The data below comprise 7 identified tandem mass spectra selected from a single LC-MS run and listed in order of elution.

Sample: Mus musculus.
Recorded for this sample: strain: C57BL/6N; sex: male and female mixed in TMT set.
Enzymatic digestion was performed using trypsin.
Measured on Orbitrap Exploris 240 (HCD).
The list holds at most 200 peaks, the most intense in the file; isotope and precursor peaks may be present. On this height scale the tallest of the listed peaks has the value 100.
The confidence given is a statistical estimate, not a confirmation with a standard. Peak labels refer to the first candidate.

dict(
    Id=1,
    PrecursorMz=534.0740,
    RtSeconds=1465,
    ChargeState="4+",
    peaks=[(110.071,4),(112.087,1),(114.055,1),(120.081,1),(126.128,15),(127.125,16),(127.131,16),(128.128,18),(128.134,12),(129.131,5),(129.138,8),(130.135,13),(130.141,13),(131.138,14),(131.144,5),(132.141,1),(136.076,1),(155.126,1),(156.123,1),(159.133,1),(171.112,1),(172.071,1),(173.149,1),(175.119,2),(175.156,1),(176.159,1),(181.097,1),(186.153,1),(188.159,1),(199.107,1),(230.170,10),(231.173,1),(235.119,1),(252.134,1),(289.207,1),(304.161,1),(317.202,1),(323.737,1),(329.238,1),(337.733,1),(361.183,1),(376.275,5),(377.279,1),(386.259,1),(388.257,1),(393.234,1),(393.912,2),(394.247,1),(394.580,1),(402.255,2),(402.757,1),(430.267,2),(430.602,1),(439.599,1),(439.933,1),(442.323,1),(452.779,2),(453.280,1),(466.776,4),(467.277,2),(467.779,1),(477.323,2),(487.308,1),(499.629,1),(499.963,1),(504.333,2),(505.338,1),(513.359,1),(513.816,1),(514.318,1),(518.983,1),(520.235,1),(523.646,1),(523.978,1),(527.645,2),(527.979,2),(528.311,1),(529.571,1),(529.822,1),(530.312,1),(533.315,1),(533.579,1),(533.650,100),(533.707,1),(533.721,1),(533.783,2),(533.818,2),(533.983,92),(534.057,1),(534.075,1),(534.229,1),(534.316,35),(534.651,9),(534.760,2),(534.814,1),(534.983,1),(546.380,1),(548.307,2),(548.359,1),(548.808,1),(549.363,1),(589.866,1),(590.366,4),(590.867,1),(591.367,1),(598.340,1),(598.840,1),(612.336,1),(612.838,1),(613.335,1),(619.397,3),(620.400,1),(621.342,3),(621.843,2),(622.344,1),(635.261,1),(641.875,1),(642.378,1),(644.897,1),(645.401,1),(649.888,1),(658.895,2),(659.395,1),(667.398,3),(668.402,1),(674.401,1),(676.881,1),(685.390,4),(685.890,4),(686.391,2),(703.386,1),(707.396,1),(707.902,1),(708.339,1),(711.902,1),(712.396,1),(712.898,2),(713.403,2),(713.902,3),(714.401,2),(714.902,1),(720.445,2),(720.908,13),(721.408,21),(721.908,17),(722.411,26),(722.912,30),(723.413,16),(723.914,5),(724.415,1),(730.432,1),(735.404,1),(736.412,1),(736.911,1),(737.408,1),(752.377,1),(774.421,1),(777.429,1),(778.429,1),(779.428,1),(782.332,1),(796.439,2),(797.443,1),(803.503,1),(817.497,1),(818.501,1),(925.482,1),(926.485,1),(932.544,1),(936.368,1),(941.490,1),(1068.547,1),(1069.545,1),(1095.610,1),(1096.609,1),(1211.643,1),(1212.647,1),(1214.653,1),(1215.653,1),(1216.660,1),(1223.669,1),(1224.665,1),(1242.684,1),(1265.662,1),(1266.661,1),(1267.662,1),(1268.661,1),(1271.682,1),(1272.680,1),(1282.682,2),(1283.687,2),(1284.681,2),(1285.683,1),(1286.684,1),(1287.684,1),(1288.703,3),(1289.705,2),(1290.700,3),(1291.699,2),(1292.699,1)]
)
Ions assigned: 376.275 [y1 +K(+229.16)], 477.323 [y2 +T], 548.359 [y3 +A], 619.397 [y4 +A], 720.445 [y5 +T], 817.497 [y6 +P], 329.238 [b1 +(+229.16)-V], 442.323 [b2 +I], 513.359 [b3 +A], 590.366 [b7++], 393.912 [b7+++], 658.895 [b8++ +H], 439.599 [b8+++], 649.888 [b8-H2O++], 529.571 [precursor-H2O++++], 529.822 [precursor-NH3++++], 534.075 [precursor++++], 110.071 [immonium H], 230.170 [cleaved tag], 126.128 [reporter ion], 127.125 [reporter ion], 127.131 [reporter ion], 128.128 [reporter ion], 128.134 [reporter ion], 129.131 [reporter ion], 129.138 [reporter ion], 130.135 [reporter ion], 130.141 [reporter ion], 131.138 [reporter ion], 131.144 [reporter ion], 132.141 [reporter ion isotope], 231.173 [cleaved tag isotope], 377.279 [y1 isotope], 394.247 [b7+++ isotope], 394.580 [b7+++ 2nd isotope], 439.933 [b8+++ isotope], 549.363 [y3 isotope], 590.867 [b7++ isotope], 591.367 [b7++ 2nd isotope], 620.400 [y4 isotope], 659.395 [b8++ isotope], 818.501 [y6 isotope]
Peptide candidates:
1) (+229.16)-VIAHGK(+229.16)DHPTAATK(+229.16) | probable, 90%

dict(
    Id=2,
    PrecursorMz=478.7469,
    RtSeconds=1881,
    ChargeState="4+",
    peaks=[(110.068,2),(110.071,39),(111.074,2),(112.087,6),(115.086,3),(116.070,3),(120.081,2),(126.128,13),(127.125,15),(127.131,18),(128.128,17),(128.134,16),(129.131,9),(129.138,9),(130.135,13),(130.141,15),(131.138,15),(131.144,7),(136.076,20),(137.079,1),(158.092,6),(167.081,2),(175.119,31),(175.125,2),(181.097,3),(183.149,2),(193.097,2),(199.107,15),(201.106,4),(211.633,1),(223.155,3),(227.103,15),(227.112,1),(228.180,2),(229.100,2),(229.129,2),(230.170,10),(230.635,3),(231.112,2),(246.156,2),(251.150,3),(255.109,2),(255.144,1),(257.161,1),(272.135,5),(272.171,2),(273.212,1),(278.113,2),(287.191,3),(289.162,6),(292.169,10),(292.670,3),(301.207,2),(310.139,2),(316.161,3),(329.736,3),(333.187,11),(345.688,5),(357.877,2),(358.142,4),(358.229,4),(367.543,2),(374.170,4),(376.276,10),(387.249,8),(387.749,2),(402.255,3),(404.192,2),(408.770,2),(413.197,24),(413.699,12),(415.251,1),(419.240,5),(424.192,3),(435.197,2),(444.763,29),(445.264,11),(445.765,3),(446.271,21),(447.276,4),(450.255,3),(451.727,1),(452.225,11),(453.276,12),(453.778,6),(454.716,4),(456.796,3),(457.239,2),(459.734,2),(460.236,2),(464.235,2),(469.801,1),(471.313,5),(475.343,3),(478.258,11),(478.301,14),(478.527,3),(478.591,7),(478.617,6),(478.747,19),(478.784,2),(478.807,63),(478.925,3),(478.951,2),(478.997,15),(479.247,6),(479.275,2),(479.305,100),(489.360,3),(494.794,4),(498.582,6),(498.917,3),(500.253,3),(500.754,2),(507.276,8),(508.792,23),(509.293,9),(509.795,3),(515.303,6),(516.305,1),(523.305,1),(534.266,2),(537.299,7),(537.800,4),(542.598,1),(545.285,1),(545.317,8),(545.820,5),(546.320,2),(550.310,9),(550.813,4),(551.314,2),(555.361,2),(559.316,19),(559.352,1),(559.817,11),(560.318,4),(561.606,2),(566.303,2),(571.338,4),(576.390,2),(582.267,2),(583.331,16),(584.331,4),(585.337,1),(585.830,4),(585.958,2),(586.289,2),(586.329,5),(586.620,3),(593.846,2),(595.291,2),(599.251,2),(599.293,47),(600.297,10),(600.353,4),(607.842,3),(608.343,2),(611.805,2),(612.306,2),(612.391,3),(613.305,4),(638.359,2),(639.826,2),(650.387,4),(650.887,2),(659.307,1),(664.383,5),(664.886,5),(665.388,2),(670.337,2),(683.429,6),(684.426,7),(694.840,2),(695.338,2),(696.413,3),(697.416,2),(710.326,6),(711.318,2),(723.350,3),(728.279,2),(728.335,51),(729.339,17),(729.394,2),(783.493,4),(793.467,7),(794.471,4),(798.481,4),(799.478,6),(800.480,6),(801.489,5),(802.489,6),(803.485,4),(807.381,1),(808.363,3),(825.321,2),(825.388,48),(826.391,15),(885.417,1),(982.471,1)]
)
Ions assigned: 175.119 [y1 +R], 272.171 [y2 +P], 419.240 [y3 +F], 534.266 [y4 +D], 345.688 [y5++ +R], 451.727 [y7++ +PD], 500.253 [y8++ +P], 542.598 [y13+++], 287.191 [b1 +(+229.16)-G], 450.255 [b2 +Y], 507.276 [b3 +G], 670.337 [b4 +Y], 457.239 [b6++ +SR], 611.805 [b9++ +PPD], 498.582 [b11+++ +RD], 158.092 [y1-NH3], 255.144 [y2-NH3], 885.417 [y7-NH3], 982.471 [y8-NH3], 613.305 [y10-NH3++], 694.840 [y11-NH3++], 723.350 [y12-NH3++], 545.285 [b8-H2O++], 478.747 [precursor++++], 112.087 [immonium R-NH3], 120.081 [immonium F], 136.076 [immonium Y], 230.170 [cleaved tag], 126.128 [reporter ion], 127.125 [reporter ion], 127.131 [reporter ion], 128.128 [reporter ion], 128.134 [reporter ion], 129.131 [reporter ion], 129.138 [reporter ion], 130.135 [reporter ion], 130.141 [reporter ion], 131.138 [reporter ion], 131.144 [reporter ion], 137.079 [immonium Y isotope], 498.917 [b11+++ isotope], 500.754 [y8++ isotope], 612.306 [b9++ isotope], 695.338 [y11-NH3++ isotope]
Peptide candidates:
1) (+229.16)-GYGYSRPPDRDFPR | probable, 90%

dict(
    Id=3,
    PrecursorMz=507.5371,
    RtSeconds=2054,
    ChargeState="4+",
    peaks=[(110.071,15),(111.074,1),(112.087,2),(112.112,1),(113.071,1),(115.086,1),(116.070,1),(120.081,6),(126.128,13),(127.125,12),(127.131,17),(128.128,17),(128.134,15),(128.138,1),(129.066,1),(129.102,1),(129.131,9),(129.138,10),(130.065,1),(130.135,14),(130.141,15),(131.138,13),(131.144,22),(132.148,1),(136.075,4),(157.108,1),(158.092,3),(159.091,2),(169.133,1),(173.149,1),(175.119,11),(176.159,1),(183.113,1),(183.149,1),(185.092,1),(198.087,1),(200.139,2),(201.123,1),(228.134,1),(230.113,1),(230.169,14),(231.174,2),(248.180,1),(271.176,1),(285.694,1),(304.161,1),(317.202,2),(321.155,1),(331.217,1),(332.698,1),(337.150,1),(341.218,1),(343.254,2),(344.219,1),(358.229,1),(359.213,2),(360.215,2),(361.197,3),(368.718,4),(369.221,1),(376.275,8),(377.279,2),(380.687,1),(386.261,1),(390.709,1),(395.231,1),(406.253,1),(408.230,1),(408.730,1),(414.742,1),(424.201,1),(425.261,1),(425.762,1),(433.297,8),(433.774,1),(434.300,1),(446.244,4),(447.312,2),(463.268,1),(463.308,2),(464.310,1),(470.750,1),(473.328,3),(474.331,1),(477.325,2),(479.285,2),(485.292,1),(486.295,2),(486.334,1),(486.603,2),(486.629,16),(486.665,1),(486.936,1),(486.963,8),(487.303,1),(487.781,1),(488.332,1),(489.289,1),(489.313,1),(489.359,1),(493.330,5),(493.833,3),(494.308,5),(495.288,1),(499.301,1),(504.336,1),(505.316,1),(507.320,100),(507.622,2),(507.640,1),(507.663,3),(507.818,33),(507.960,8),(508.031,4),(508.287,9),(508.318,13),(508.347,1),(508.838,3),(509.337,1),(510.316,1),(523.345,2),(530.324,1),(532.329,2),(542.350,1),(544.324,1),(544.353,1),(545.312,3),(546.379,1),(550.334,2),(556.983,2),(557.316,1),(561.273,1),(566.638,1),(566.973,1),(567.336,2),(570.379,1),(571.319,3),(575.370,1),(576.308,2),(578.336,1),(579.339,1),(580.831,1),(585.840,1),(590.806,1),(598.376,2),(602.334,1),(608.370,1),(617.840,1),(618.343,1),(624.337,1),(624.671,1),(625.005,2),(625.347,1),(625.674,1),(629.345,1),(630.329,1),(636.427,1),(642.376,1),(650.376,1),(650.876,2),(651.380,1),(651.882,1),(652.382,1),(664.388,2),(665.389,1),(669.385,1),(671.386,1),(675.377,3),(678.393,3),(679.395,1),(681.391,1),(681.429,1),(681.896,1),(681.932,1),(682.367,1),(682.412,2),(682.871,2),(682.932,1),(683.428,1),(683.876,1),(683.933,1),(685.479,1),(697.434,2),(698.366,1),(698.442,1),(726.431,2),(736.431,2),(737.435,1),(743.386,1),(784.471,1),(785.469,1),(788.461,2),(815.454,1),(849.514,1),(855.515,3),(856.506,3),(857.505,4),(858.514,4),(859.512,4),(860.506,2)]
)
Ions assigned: 376.275 [y1 +K(+229.16)], 433.297 [y2 +G], 546.379 [y3 +L], 358.229 [b1 +(+229.16)-Q], 495.288 [b2 +H], 608.370 [b3 +L], 736.431 [b4 +Q], 368.718 [b4++], 849.514 [b5 +I], 425.261 [b5++], 489.289 [b6++ +Q], 110.071 [immonium H], 230.169 [cleaved tag], 126.128 [reporter ion], 127.125 [reporter ion], 127.131 [reporter ion], 128.128 [reporter ion], 128.134 [reporter ion], 128.138 [reporter ion], 129.131 [reporter ion], 129.138 [reporter ion], 130.135 [reporter ion], 130.141 [reporter ion], 131.138 [reporter ion], 131.144 [reporter ion], 111.074 [immonium H isotope], 132.148 [reporter ion isotope], 231.174 [cleaved tag isotope], 369.221 [b4++ isotope], 377.279 [y1 isotope], 425.762 [b5++ isotope], 434.300 [y2 isotope], 737.435 [b4 isotope]
Peptide candidates:
1) (+229.16)-QHLQIQSSQSDLGK(+229.16) | confident, 99%

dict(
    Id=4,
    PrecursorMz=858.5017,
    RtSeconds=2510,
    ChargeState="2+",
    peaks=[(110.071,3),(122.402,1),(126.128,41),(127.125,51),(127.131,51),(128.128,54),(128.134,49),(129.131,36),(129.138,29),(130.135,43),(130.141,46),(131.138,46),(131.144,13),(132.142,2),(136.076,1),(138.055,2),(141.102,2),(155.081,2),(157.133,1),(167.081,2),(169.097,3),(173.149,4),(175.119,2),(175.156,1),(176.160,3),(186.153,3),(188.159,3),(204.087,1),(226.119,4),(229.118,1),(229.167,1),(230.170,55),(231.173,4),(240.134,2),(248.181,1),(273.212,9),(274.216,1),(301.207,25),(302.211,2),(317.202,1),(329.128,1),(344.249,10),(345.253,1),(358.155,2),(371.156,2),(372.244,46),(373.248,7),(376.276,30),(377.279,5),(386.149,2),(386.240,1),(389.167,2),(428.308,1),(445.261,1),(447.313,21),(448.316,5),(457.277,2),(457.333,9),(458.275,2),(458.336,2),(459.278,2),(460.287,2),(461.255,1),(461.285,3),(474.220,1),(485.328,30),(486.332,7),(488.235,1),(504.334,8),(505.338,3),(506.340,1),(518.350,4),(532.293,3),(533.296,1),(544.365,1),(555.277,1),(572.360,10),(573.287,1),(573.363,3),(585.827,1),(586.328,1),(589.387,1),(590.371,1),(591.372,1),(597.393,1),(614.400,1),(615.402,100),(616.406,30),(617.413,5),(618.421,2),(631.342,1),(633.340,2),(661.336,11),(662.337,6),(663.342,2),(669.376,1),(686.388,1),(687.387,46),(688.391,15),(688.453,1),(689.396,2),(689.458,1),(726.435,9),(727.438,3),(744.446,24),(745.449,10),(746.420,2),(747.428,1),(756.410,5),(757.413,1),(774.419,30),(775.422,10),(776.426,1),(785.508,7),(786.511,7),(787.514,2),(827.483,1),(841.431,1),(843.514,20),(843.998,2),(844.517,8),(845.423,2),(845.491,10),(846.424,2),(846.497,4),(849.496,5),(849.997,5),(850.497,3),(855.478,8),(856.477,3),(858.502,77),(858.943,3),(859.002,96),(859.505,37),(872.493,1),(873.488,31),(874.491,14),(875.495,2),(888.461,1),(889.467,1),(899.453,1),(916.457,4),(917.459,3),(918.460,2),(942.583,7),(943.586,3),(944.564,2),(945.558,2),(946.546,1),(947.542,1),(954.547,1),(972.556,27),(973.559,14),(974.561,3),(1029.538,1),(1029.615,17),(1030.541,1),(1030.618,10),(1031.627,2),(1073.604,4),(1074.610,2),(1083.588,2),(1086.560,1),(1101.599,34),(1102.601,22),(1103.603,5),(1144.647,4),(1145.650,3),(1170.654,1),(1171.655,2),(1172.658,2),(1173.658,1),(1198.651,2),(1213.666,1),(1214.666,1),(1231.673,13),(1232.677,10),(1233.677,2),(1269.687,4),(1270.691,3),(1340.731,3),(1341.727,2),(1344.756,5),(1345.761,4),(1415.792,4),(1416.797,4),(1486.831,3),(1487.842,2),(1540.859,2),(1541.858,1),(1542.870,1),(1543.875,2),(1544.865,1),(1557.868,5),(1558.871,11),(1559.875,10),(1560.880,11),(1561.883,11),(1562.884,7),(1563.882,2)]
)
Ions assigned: 376.276 [y1 +K(+229.16)], 447.313 [y2 +A], 518.350 [y3 +A], 615.402 [y4 +P], 744.446 [y5 +E], 843.514 [y6 +V], 942.583 [y7 +V], 1029.615 [y8 +S], 1144.647 [y9 +D], 1231.673 [y10 +S], 1344.756 [y11 +I], 1415.792 [y12 +A], 301.207 [b1 +(+229.16)-A], 372.244 [b2 +A], 485.328 [b3 +I], 572.360 [b4 +S], 687.387 [b5 +D], 774.419 [b6 +S], 873.488 [b7 +V], 972.556 [b8 +V], 1101.599 [b9 +E], 1198.651 [b10 +P], 1269.687 [b11 +A], 1340.731 [b12 +A], 597.393 [y4-H2O], 726.435 [y5-H2O], 1213.666 [y10-H2O], 669.376 [b5-H2O], 756.410 [b6-H2O], 855.478 [b7-H2O], 954.547 [b8-H2O], 1083.588 [b9-H2O], 273.212 [a1], 344.249 [a2], 457.333 [a3], 544.365 [a4], 746.420 [a6], 845.491 [a7], 944.564 [a8], 1073.604 [a9], 1170.654 [a10], 849.496 [precursor-H2O++], 858.502 [precursor++], 141.102 [int. PA-CO], 169.097 [int. PA], 229.118 [int. VE], 240.134 [int. PAA], 389.167 [int. SDSV], 230.170 [cleaved tag], 126.128 [reporter ion], 127.125 [reporter ion], 127.131 [reporter ion], 128.128 [reporter ion], 128.134 [reporter ion], 129.131 [reporter ion], 129.138 [reporter ion], 130.135 [reporter ion], 130.141 [reporter ion], 131.138 [reporter ion], 131.144 [reporter ion], 132.142 [reporter ion isotope], 231.173 [cleaved tag isotope], 274.216 [a1 isotope], 302.211 [b1 isotope], 345.253 [a2 isotope], 373.248 [b2 isotope], 377.279 [y1 isotope], 448.316 [y2 isotope], 458.336 [a3 isotope], 486.332 [b3 isotope], 573.363 [b4 isotope], 616.406 [y4 isotope], 617.413 [y4 2nd isotope], 618.421 [y4 3rd isotope], 688.391 [b5 isotope], 689.396 [b5 2nd isotope], 727.438 [y5-H2O isotope], 745.449 [y5 isotope], 747.428 [a6 isotope], 757.413 [b6-H2O isotope], 775.422 [b6 isotope], 776.426 [b6 2nd isotope], 844.517 [y6 isotope], 846.497 [a7 isotope], 849.997 [precursor-H2O++ isotope], 850.497 [precursor-H2O++ 2nd isotope], 856.477 [b7-H2O isotope], 859.002 [precursor++ isotope], 859.505 [precursor++ 2nd isotope], 874.491 [b7 isotope], 875.495 [b7 2nd isotope], 943.586 [y7 isotope], 973.559 [b8 isotope], 974.561 [b8 2nd isotope], 1030.618 [y8 isotope], 1031.627 [y8 2nd isotope], 1074.610 [a9 isotope], 1102.601 [b9 isotope], 1103.603 [b9 2nd isotope], 1145.650 [y9 isotope], 1171.655 [a10 isotope], 1172.658 [a10 2nd isotope], 1173.658 [a10 3rd isotope], 1214.666 [y10-H2O isotope], 1232.677 [y10 isotope], 1233.677 [y10 2nd isotope], 1270.691 [b11 isotope], 1341.727 [b12 isotope], 1345.761 [y11 isotope], 1416.797 [y12 isotope]
Peptide candidates:
1) (+229.16)-AAISDSVVEPAAK(+229.16) | confident, 99%

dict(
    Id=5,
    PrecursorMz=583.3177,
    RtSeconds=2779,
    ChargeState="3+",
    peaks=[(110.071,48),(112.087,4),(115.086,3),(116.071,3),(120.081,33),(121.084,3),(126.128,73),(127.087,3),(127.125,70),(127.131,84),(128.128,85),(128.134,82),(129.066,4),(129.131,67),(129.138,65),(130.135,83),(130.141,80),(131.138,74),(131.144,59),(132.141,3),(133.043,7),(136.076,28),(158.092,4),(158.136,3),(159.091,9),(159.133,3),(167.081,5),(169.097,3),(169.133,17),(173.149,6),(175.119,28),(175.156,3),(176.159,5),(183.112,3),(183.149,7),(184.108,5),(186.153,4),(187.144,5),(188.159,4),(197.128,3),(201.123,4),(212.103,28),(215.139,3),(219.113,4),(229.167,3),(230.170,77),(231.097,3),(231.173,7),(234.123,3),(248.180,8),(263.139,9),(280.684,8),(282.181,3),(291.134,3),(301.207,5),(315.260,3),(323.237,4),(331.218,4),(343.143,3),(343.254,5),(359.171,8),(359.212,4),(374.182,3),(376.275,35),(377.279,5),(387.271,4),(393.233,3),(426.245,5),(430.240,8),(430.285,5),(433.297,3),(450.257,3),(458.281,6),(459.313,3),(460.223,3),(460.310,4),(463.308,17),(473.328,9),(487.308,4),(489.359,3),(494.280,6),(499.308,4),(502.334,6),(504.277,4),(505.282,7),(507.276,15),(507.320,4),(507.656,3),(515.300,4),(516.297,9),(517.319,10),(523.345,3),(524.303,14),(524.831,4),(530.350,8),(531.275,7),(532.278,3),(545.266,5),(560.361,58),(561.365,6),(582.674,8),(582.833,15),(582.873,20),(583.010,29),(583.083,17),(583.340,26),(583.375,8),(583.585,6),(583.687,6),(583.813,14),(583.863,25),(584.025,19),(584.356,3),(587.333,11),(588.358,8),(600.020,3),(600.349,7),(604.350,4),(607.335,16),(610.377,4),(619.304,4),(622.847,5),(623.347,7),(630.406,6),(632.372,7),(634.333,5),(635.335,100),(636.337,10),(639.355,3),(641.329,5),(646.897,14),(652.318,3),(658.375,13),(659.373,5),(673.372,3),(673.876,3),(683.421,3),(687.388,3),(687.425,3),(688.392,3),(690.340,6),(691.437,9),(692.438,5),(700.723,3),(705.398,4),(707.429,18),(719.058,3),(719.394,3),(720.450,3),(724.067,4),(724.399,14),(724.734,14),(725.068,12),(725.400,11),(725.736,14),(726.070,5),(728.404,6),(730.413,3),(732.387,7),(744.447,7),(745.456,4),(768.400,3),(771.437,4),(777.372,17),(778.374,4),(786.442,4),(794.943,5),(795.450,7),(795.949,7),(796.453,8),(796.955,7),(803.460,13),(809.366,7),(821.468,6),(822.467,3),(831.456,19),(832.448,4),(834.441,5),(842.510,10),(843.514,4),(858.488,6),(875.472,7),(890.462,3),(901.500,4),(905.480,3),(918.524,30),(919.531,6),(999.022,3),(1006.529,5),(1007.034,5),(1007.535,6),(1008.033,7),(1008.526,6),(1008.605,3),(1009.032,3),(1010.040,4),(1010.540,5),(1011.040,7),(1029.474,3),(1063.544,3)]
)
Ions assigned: 175.119 [y1 +R], 504.277 [y4 +EVT], 619.304 [y5 +D], 690.340 [y6 +A], 777.372 [y7 +S], 890.462 [y8 +L], 331.218 [b1 +(+229.16)-T], 430.285 [b2 +V], 517.319 [b3 +S], 630.406 [b4 +L], 744.447 [b5 +N], 858.488 [b6 +N], 158.092 [y1-NH3], 499.308 [b3-H2O], 112.087 [immonium R-NH3], 230.170 [cleaved tag], 126.128 [reporter ion], 127.125 [reporter ion], 127.131 [reporter ion], 128.128 [reporter ion], 128.134 [reporter ion], 129.131 [reporter ion], 129.138 [reporter ion], 130.135 [reporter ion], 130.141 [reporter ion], 131.138 [reporter ion], 131.144 [reporter ion], 132.141 [reporter ion isotope], 231.173 [cleaved tag isotope], 745.456 [b5 isotope], 778.374 [y7 isotope]
Peptide candidates:
1) (+229.16)-TVSLNNLSADEVTR | probable, 90%

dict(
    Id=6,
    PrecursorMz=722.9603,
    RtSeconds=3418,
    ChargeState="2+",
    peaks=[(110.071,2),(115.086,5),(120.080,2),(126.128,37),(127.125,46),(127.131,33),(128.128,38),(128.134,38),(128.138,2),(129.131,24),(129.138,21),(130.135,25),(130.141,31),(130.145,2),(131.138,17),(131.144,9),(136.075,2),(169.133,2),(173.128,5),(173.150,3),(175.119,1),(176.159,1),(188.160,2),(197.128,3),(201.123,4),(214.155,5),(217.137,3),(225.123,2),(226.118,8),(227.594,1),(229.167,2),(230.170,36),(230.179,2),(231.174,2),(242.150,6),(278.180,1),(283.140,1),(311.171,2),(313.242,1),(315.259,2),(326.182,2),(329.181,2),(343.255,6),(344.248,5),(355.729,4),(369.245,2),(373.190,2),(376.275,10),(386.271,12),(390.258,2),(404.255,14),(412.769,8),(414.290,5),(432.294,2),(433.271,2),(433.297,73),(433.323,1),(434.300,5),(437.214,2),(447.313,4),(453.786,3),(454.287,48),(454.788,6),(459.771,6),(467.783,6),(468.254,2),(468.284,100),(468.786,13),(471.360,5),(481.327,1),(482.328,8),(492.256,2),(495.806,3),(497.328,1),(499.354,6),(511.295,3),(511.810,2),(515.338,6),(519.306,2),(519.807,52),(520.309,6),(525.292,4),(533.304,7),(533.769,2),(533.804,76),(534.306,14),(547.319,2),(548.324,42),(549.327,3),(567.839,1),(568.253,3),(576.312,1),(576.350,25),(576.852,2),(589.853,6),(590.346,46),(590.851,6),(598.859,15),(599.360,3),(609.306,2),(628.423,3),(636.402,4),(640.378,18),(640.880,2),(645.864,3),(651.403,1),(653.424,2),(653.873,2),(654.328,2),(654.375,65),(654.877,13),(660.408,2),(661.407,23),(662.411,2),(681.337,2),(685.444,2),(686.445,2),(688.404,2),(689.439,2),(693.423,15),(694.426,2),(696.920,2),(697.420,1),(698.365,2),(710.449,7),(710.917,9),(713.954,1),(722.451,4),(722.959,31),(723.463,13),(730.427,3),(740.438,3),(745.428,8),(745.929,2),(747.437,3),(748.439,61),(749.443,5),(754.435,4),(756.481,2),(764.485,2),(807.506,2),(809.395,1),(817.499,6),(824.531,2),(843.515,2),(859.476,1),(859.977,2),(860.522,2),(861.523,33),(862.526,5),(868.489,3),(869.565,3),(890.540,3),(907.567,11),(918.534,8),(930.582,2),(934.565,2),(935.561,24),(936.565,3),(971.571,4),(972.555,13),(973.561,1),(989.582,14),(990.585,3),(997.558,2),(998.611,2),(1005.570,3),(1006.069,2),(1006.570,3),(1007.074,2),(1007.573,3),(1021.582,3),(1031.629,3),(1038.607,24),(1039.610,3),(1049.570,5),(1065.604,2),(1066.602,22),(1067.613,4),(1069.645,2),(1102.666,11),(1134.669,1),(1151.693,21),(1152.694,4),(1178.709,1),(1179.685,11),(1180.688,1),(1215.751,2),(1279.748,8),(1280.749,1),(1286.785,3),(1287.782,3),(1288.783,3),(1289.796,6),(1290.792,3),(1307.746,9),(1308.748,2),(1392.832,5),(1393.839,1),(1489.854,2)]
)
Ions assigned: 376.275 [y1 +K(+229.16)], 447.313 [y2 +A], 576.350 [y3 +E], 689.439 [y4 +L], 817.499 [y6 +GA], 930.582 [y7 +L], 1031.629 [y8 +T], 1102.666 [y9 +A], 343.255 [b1 +(+229.16)-L], 414.290 [b2 +A], 515.338 [b3 +T], 628.423 [b4 +L], 685.444 [b5 +G], 756.481 [b6 +A], 869.565 [b7 +L], 998.611 [b8 +E], 1069.645 [b9 +A], 497.328 [b3-H2O], 315.259 [a1], 713.954 [precursor-H2O++], 722.959 [precursor++], 230.170 [cleaved tag], 126.128 [reporter ion], 127.125 [reporter ion], 127.131 [reporter ion], 128.128 [reporter ion], 128.134 [reporter ion], 128.138 [reporter ion], 129.131 [reporter ion], 129.138 [reporter ion], 130.135 [reporter ion], 130.141 [reporter ion], 130.145 [reporter ion], 131.138 [reporter ion], 131.144 [reporter ion], 231.174 [cleaved tag isotope], 686.445 [b5 isotope], 723.463 [precursor++ isotope]
Peptide candidates:
1) (+229.16)-LATLGALEAK(+229.16) | probable, 90%

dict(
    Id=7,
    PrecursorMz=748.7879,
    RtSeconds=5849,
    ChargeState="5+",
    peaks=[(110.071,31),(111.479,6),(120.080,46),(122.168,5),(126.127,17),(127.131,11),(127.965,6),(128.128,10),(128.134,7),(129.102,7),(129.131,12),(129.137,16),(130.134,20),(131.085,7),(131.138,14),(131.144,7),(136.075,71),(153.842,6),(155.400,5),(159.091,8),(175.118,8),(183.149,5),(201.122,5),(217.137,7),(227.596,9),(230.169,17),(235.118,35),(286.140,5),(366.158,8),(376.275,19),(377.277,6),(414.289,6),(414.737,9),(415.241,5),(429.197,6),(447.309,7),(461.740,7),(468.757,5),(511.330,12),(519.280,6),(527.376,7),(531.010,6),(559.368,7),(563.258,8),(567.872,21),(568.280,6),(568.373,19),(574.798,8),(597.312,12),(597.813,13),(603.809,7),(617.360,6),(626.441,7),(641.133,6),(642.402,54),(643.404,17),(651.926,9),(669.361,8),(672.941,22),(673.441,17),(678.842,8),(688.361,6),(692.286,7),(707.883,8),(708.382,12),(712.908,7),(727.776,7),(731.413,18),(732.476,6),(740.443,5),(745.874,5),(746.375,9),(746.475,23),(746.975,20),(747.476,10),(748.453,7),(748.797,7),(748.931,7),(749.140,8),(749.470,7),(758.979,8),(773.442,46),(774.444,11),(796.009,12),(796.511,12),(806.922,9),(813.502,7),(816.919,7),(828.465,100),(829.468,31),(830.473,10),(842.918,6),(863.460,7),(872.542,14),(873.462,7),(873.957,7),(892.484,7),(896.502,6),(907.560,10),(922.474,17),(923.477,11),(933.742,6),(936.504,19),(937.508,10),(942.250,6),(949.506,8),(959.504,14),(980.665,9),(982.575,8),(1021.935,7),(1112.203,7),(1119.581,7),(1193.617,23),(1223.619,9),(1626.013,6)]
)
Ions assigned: 376.275 [y1 +K(+229.16)], 731.413 [y4 +PEE], 828.465 [y5 +P], 414.737 [y5++], 959.504 [y6 +M], 1193.617 [y8 +PH], 597.312 [y8++], 678.842 [y9++ +Y], 816.919 [y11++ +LY], 873.462 [y12++ +I], 414.289 [b2 +(+229.16)-AI], 527.376 [b3 +I], 642.402 [b4 +D], 773.442 [b5 +M], 936.504 [b6 +Y], 1223.619 [b9 +TEG], 235.118 [int. PH], 286.140 [int. EGV], 366.158 [int. PHM], 429.197 [int. ADLE], 110.071 [immonium H], 136.075 [immonium Y], 230.169 [cleaved tag], 126.127 [reporter ion], 127.131 [reporter ion], 128.128 [reporter ion], 128.134 [reporter ion], 129.131 [reporter ion], 129.137 [reporter ion], 130.134 [reporter ion], 131.138 [reporter ion], 131.144 [reporter ion], 377.277 [y1 isotope], 415.241 [y5++ isotope], 597.813 [y8++ isotope], 643.404 [b4 isotope], 774.444 [b5 isotope], 829.468 [y5 isotope], 830.473 [y5 2nd isotope], 873.957 [y12++ isotope], 937.508 [b6 isotope]
Peptide candidates:
1) (+229.16)-AIIDMYTEGVADLEIMILYYPHMPPEEK(+229.16) | confident, 99%